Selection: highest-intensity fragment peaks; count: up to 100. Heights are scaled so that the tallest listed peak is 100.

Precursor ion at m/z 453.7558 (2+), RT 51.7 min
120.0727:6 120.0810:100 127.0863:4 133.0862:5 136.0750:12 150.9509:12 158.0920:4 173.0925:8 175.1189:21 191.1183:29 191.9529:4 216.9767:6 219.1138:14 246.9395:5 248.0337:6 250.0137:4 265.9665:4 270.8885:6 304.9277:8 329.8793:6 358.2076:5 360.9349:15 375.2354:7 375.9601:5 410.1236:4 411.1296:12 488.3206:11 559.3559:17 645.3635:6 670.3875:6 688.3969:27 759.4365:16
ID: FAEALSIR
Chance of being right: 0.99
PTMs: none
Theoretical neutral mass: 905.4971 Da
Share of listed intensity explained: 65%
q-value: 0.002
From protein: Tyrosine-protein kinase ephrin type A/B receptor-like domain-containing protein (PTSG_01976, F2TZI1)
Position in protein: 4576-4583
Neutral mass: 905.497 Da
Order not fixed by the main ion series: S6-I7
Fragment matches: y1 at 175.1189; y3 at 375.2354; y4 at 488.3206; y5 at 559.3559; y6 at 688.3969; y7 at 759.4365; b2 at 219.1138; y1-NH3 at 158.0920; y3-NH3 at 358.2076; y6-H2O at 670.3875; a2 at 191.1183; imm. F at 120.0810

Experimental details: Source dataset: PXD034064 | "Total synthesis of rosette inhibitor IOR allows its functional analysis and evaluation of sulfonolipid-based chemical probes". Proteins were cut into peptides with trypsin.